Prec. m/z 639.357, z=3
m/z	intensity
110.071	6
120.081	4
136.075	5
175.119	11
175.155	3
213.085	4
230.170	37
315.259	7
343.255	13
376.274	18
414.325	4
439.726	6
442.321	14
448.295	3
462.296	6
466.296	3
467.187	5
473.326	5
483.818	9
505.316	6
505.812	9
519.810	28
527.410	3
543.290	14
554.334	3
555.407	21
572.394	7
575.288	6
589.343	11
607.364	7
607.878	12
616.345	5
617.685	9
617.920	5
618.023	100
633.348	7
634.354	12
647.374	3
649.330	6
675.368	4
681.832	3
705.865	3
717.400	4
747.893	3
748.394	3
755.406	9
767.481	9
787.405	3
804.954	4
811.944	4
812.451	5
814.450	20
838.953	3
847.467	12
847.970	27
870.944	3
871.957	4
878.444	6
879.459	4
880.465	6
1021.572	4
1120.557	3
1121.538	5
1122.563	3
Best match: (tmt)-LVIPDRDPM(ox)EEK(tmt)
Confidence in the match: very high
Other possibilities: none
Chemical formula: C78[13C]8H144N18[15N]2O26S; Calculated monoisotopic mass: 1915.0490 Da; Cleavages seen: 9 of 11; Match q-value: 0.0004; Precursor neutral mass: 1915.049 Da
Explained peaks: precursor-CH4SO+++ = 618.023; intact tag = 230.170; b7++ = 519.810; b3 = 555.407; y5-CH4SO = 814.450; y1 = 376.274; y7-CH4SO++ = 543.290; b2 = 442.321; b1 = 343.255; y3 = 634.354; b5 = 767.481; y11-CH4SO++ = 755.406; a1 = 315.259; precursor-H2O+++ = 633.348; y5++ = 439.726; y2 = 505.316; y5 = 878.444; b6++ = 462.296; y7++ = 575.288; y3-H2O = 616.345; b7-NH3 = 1021.572; a2 = 414.325; a3 = 527.410; y11++ = 787.405

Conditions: Organism of origin: Gallus gallus. Sample conditions: strain: specific-pathogen-free chicken; material: bursa of Fabricius; fraction: 5. The enzyme used for digestion was trypsin. Run on Q Exactive Plus, fragmented with HCD.